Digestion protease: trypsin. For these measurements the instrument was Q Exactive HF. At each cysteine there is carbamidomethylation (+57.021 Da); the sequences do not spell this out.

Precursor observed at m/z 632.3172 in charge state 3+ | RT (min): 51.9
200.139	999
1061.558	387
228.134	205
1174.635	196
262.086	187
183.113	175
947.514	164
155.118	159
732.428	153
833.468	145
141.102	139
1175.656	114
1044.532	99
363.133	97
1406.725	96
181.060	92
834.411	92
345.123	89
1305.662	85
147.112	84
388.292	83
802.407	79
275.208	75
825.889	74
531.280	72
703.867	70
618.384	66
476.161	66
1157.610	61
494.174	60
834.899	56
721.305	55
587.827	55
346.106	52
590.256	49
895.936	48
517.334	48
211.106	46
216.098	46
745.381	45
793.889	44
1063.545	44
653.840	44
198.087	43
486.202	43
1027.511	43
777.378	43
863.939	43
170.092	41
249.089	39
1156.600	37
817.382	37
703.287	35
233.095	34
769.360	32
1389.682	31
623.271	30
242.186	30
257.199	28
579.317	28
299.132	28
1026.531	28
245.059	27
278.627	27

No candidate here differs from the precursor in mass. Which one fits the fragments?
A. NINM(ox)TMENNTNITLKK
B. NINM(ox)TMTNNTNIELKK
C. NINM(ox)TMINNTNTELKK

C
Per candidate, the matched b and y ions number 13 for A, 14 for B and 20 for C.

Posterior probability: 0.99
Peak annotations:
- 147.112: y1+
- 198.087: internal-NT-H2O
- 200.139: a2+
- 211.106: b2-NH3+
- 216.098: internal-NT
- 228.134: b2+
- 233.095: internal-TM
- 242.186: internal-LK
- 249.089: internal-M(ox)T
- 257.199: y2-H2O+
- 262.086: internal-NM(ox)
- 275.208: y2+
- 345.123: internal-NM(ox)T-H2O
- 363.133: internal-NM(ox)T
- 388.292: y3+
- 494.174: internal-NM(ox)TM
- 517.334: y4+
- 531.280: y9++
- 579.317: y10-NH3++
- 587.827: y10++
- 590.256: b5+
- 618.384: y5+
- 703.287: b6-H2O+
- 703.867: y12++
- 721.305: b6+
- 732.428: y6+
- 745.381: y13-CH4SO++
- 777.378: y13++
- 802.407: y14-CH4SO++
- 825.889: y14-NH3++
- 833.468: y7+
- 834.411: y14++
- 947.514: y8+
- 1044.532: y9-NH3+
- 1061.558: y9+
- 1157.610: y10-NH3+
- 1174.635: y10+
- 1305.662: y11+
- 1389.682: y12-NH3+
- 1406.725: y12+